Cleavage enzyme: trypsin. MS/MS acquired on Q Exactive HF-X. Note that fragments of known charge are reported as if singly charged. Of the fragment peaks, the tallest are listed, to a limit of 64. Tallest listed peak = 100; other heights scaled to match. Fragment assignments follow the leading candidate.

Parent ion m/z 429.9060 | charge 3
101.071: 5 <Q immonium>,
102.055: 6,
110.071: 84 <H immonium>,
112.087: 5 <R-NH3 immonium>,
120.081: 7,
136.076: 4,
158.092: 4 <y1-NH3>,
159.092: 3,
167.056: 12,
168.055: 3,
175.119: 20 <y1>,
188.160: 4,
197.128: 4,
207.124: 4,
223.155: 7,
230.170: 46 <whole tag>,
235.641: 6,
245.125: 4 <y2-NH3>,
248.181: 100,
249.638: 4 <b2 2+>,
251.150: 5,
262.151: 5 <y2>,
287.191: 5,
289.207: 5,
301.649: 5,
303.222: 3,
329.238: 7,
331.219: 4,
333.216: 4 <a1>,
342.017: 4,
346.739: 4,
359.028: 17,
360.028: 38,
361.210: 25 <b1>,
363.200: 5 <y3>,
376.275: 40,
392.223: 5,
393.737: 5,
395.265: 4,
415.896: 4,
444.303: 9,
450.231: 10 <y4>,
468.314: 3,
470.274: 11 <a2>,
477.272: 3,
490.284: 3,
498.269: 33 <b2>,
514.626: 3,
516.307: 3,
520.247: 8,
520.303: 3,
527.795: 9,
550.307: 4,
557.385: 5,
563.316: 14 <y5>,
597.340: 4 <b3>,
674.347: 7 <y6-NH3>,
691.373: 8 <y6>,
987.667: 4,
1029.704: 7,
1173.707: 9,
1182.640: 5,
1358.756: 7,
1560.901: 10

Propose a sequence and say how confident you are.
[TMT6plex]-MHVQLSTSR (0.99)

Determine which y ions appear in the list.
y1, y2, y3, y4, y5 and y6.

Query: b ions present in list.
b1, b2 and b3.